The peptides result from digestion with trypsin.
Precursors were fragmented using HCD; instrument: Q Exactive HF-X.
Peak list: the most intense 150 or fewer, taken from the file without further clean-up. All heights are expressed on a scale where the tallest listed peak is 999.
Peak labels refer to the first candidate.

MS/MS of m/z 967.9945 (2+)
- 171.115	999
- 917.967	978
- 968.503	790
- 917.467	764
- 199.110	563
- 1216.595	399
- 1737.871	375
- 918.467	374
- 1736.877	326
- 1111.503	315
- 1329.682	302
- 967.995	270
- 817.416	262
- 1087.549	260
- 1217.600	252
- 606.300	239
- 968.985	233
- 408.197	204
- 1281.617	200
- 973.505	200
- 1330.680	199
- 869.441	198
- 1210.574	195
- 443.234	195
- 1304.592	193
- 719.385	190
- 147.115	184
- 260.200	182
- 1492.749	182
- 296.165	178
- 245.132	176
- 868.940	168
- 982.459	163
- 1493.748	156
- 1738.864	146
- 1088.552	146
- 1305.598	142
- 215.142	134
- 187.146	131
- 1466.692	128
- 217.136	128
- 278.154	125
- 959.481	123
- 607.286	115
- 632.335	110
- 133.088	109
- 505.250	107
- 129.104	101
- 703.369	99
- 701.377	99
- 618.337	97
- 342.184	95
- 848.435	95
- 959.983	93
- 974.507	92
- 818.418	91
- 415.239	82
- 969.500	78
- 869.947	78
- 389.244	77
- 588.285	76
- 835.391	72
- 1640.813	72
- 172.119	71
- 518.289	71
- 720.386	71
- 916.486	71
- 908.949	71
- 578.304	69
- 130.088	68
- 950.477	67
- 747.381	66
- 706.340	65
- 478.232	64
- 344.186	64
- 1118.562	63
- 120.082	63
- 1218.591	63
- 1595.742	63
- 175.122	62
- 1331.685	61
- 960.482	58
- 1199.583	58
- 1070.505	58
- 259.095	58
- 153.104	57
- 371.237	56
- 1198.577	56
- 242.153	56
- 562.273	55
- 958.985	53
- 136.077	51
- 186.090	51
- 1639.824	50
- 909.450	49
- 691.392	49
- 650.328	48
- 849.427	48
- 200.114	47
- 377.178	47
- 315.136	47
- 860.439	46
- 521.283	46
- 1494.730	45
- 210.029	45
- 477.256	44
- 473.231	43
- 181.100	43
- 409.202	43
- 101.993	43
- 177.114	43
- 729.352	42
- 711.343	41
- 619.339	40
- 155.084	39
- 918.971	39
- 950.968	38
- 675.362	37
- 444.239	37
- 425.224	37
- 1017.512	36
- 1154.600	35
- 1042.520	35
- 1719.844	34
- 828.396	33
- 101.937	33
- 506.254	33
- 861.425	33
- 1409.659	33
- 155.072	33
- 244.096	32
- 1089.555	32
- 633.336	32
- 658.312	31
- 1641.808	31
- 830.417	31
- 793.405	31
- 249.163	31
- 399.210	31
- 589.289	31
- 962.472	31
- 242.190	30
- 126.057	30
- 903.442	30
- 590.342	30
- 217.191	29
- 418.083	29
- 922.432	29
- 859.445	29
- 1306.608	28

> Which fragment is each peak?
147.115 y1 +K, 260.200 y2 +L, 389.244 y3 +E, 518.289 y4 +E, 632.335 y5 +N, 703.369 y6 +A, 817.416 y7 +N, 916.486 y8 +V, 973.505 y9 +G, 1087.549 y10 +N, 1216.595 y11 +E, 1329.682 y12 +I, 1492.749 y13 +Y, 1639.824 y14 +F, 1736.877 y15 +P, 868.940 y15^2, 917.467 y16^2 +P, 199.110 b2 +TP, 296.165 b3 +P, 443.234 b4 +F, 606.300 b5 +Y, 719.385 b6 +I, 848.435 b7 +E, 962.472 b8 +N, 1118.562 b10 +GV, 129.104 y1-H2O, 130.088 y1-NH3, 242.190 y2-H2O, 371.237 y3-H2O, 1198.577 y11-H2O, 1719.844 y15-NH3, 908.949 y16-NH3^2, 181.100 b2-H2O, 278.154 b3-H2O, 425.224 b4-H2O, 588.285 b5-H2O, 701.377 b6-H2O, 830.417 b7-H2O, 171.115 a2, 415.239 a4, 578.304 a5, 691.392 a6, 958.985 prec-H2O^2, 959.481 prec-NH3^2, 967.995 prec^2, 186.090 int NA, 217.136 int PF-CO, 244.096 int EN, 245.132 int PF, 259.095 int EE, 315.136 int ANE, 342.184 int PPF, 408.197 int PFY, 505.250 int PPFY, 521.283 int PFYI, 618.337 int PPFYI, 650.328 int PFYIE, 747.381 int PPFYIE, 120.082 F immonium, 136.077 Y immonium, 172.119 a2 isotope, 200.114 b2 isotope, 409.202 int PFY isotope, 444.239 b4 isotope, 506.254 int PPFY isotope, 589.289 b5-H2O isotope, 619.339 int PPFYI isotope, 633.336 y5 isotope, 720.386 b6 isotope, 818.418 y7 isotope, 869.441 y15^2 isotope, 869.947 y15^2 2nd isotope, 909.450 y16-NH3^2 isotope, 917.967 y16^2 isotope, 918.467 y16^2 2nd isotope, 918.971 y16^2 3rd isotope, 959.983 prec-NH3^2 isotope, 960.482 prec-NH3^2 2nd isotope, 974.507 y9 isotope, 1088.552 y10 isotope, 1089.555 y10 2nd isotope, 1199.583 y11-H2O isotope, 1217.600 y11 isotope, 1330.680 y12 isotope, 1331.685 y12 2nd isotope, 1493.748 y13 isotope, 1737.871 y15 isotope, 1738.864 y15 2nd isotope

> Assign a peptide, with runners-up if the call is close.
* TPPFYIENGVNANEELK (confidence 0.99)

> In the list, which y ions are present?
y1, y2, y3, y4, y5, y6, y7, y8, y9, y10, y11, y12, y13, y14, y15 and y16.

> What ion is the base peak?
The signal at m/z 171.115 corresponds to a2, namely the first 2 residues (TP), charge 1+, minus CO.

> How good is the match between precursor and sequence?
Error +16.7 ppm vs. calculated m/z 967.9784.